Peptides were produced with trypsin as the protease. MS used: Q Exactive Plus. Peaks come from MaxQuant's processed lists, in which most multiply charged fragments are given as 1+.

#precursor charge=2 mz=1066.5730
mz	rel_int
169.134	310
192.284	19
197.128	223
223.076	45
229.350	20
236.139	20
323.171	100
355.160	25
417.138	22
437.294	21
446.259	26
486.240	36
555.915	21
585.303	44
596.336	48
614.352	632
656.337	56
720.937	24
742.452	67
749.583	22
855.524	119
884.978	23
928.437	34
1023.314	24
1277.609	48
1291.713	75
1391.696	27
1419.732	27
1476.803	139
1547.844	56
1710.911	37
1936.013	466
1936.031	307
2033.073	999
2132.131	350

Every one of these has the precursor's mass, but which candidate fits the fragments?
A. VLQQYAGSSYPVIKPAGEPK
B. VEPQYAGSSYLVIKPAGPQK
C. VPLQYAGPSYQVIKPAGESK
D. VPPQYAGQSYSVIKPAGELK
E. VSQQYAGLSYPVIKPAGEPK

Selected: D, VPPQYAGQSYSVIKPAGELK. Count of matched b and y ions: 1 for A, 1 for B, 3 for C, 15 for D and 1 for E.

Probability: 0.99
Peak assignments: a(2) at 169.134, b(2) at 197.128, int(PPQ) at 323.171, int(PAGE) at 355.160, y(4) at 446.259, b(5) at 585.303, y(6)-H2O at 596.336, y(6) at 614.352, b(6) at 656.337, y(7) at 742.452, y(8) at 855.524, b(9) at 928.437, b(12) at 1277.609, y(12) at 1291.713, y(14) at 1476.803, y(15) at 1547.844, y(16) at 1710.911, y(18) at 1936.013, y(19) at 2033.073, prec at 2132.131